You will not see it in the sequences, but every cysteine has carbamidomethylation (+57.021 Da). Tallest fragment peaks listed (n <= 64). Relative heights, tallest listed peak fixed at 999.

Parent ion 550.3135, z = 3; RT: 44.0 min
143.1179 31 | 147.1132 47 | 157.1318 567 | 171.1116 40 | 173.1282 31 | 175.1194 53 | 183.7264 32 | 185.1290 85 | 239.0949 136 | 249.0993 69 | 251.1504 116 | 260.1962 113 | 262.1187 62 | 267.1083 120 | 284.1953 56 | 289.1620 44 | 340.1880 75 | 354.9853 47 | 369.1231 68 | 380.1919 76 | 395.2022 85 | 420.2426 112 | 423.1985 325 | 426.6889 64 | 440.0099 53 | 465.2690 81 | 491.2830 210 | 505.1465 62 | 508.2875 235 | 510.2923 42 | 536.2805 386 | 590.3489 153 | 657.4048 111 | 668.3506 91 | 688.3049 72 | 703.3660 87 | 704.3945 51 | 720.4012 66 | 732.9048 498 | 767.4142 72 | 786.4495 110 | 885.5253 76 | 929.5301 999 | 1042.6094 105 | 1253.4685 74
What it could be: {"AIGVEHIPELVASSVK": "99%"}
Theoretical neutral mass: 1647.9196 Da; Mass error: -0.5 ppm; Intensity explained: 64%; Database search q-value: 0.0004; Order not fixed by the main ion series: A1-I2, V4-H6, P8-L10, S13-V15
Assigned peaks:
147.1132: y(1)
420.2426: y(4)
491.2830: y(5)
590.3489: y(6)
929.5301: y(9)
465.2690: y(9)++
1042.6094: y(10)
704.3945: y(13)++
732.9048: y(14)++
185.1290: b(2)
720.4012: b(7)
157.1318: a(2)
143.1179: IG-CO internal
171.1116: IG internal
249.0993: EH-H2O internal
251.1504: HI internal
267.1083: EH internal
284.1953: LVA internal
340.1880: IPE internal
380.1919: EHI internal
423.1985: GVEH internal
510.2923: PELVA internal

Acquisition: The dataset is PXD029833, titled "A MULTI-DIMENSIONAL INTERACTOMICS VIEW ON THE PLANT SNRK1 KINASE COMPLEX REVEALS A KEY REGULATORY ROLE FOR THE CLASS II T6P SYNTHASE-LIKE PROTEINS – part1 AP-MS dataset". The sample is from Arabidopsis thaliana. Digestion was done with trypsin.